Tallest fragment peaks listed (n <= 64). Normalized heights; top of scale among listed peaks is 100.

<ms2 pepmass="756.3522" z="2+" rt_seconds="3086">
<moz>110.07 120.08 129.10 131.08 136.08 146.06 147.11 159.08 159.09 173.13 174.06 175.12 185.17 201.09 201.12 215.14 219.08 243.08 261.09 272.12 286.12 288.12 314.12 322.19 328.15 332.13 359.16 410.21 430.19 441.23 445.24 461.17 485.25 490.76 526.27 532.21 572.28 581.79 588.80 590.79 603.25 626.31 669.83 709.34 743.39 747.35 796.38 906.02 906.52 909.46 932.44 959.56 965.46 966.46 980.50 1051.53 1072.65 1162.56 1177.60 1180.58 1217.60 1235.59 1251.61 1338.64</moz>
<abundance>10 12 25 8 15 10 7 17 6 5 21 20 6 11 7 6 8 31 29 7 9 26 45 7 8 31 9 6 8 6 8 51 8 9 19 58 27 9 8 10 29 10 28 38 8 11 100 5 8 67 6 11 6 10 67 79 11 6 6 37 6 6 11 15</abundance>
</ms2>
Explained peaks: [(110.07, "Imm-H"), (120.08, "Imm-F"), (131.08, "SA-CO internal"), (136.08, "Imm-Y"), (146.06, "a1"), (159.08, "SA internal"), (173.13, "LS-CO internal"), (174.06, "b1"), (175.12, "y1"), (201.09, "AE internal"), (201.12, "LS internal"), (243.08, "b2-H2O"), (261.09, "b2"), (272.12, "AEA internal"), (288.12, "SAE internal"), (314.12, "b3-H2O"), (322.19, "y2"), (332.13, "b3"), (359.16, "SAEA internal"), (461.17, "b4"), (485.25, "y3"), (490.76, "y8^2"), (526.27, "y9^2"), (532.21, "b5"), (572.28, "y4"), (581.79, "y10-H2O^2"), (590.79, "y10^2"), (603.25, "b6"), (626.31, "y11^2"), (669.83, "y12^2"), (709.34, "y5"), (747.35, "precursor-H2O^2"), (796.38, "y6"), (909.46, "y7"), (980.50, "y8"), (1051.53, "y9"), (1162.56, "y10-H2O"), (1180.58, "y10"), (1251.61, "y11"), (1338.64, "y12")]
Top hit: (+42.01)-MSAEAALSHSYFR (confidence 99%)
Matched intensity: 84%
Organism: Homo sapiens
Order not shown by the fragments: none

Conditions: Sample: Homo sapiens. The digest was prepared with trypsin. Fragmentation: HCD.